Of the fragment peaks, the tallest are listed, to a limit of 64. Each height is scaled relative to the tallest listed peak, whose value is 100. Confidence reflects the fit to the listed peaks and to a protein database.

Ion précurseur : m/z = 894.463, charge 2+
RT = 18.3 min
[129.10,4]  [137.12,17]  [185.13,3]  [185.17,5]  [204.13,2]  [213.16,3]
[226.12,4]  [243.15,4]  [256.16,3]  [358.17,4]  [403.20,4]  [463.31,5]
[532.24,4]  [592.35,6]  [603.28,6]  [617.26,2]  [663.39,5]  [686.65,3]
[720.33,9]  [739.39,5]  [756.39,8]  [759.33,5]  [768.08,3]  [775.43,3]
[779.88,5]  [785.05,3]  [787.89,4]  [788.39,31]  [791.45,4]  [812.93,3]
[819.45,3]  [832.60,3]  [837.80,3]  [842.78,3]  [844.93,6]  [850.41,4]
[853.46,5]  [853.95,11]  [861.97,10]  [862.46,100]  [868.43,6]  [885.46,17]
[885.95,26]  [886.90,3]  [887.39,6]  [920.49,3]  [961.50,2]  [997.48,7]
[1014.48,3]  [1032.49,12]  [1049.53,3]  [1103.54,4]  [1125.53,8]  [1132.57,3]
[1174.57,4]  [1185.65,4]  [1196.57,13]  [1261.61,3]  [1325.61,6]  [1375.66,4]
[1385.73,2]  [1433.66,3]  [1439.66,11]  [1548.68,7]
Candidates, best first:
* VLK[+8.0142]NEAQEEK[+8.0142]AEM[+15.9949]AR[+10.0083] | confident
Formula: C54[13C]18H124N14[15N]8O27S; Source protein: T-complex protein 1 subunit beta (CCT2, Q9W392); Organism: Drosophila melanogaster; Measured neutral mass: 1786.911 Da; Residues whose order the peaks leave open: none
Peaks accounted for: y1 (185.13); y2 (256.16); y3 (403.20); y4 (532.24); y5 (603.28); y6 (739.39); y7 (868.43); y8 (997.48); y9 (1125.53); y10 (1196.57); y11 (1325.61); y12 (1439.66); y12++ (720.33); y13++ (788.39); y14++ (844.93); b2 (213.16); b4 (463.31); b5 (592.35); b6 (663.39); b7 (791.45); b8 (920.49); b9 (1049.53); b10 (1185.65); b12 (1385.73); y7-H2O (850.41); y10-CH4SO (1132.57); y11-CH4SO (1261.61); y12-CH4SO (1375.66); y13-CH4SO++ (756.39); y13-NH3++ (779.88); y14-CH4SO++ (812.93); a2 (185.17); precursor-CH4SO++ (862.46); precursor-H2O++ (885.46); precursor-NH3++ (885.95)

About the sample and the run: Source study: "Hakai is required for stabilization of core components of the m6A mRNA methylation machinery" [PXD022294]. Species: Drosophila melanogaster. The sample: strain: S2R+; material: cells; silac mix: Hakai knockdown (heavy) vs lacZ control knockdown (light), forward. enzyme=trypsin. MS2 spectra: HCD, acquired on Q Exactive Plus.